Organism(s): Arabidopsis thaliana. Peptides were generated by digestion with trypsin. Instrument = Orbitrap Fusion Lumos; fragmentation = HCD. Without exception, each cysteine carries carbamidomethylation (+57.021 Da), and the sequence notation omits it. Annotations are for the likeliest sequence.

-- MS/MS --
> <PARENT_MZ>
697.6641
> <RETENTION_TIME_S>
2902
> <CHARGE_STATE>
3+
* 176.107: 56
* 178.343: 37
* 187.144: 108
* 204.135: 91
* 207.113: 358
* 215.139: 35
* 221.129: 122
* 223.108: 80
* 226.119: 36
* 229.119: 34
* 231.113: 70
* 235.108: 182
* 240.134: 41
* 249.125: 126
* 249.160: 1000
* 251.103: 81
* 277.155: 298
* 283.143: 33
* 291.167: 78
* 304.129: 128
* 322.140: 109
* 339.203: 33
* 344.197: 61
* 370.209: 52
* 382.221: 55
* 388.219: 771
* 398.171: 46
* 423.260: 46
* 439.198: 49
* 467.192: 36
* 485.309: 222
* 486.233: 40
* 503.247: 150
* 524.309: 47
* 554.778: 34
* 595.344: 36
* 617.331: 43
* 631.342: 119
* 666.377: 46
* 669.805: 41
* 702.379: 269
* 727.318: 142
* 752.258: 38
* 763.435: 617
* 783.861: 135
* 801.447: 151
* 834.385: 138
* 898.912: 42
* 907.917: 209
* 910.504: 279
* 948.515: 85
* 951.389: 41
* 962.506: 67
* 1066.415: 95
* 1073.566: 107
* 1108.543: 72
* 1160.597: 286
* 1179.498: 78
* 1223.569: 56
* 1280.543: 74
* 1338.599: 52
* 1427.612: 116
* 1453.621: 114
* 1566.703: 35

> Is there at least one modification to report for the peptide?
No modifications to list.

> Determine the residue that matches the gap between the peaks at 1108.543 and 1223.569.
Delta = 115.026; match: aspartate (D) (residue mass 115.027).

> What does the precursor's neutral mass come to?
Applying (m/z − 1.00728) × 3 yields 2089.970 Da.

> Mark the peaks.
204.14 is y2 +GK; 291.17 is y3 +S; 388.22 is y4 +P; 503.25 is y5 +D; 631.34 is y6 +K; 702.38 is y7 +A; 801.45 is y8 +V; 948.52 is y9 +F; 1108.54 is y10 +C; 554.78 is y10²⁺; 1223.57 is y11 +D; 1338.60 is y12 +D; 669.81 is y12²⁺; 1453.62 is y13 +D; 727.32 is y13²⁺; 1566.70 is y14 +I; 783.86 is y14²⁺; 834.39 is y15²⁺ +T; 907.92 is y16²⁺ +F; 277.16 is b2 +YI; 370.21 is y4-H2O; 898.91 is y16-H2O²⁺; 249.16 is a2; 187.14 is internal TI-CO; 215.14 is internal TI; 221.13 is internal FT-CO; 229.12 is internal ID; 231.11 is internal FT-H2O; 249.13 is internal FT

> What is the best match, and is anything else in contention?
YIFTIDDDCFVAKDPSGK
How sure: 99%
Probably mixed in: AYSYFPAATYLK [z=2] - 235.11 is b2; 322.14 is b3; 423.26 is y3; 524.31 is y4; 595.34 is y5; 763.44 is y7; 910.50 is y8; 1073.57 is y9; 1160.60 is y10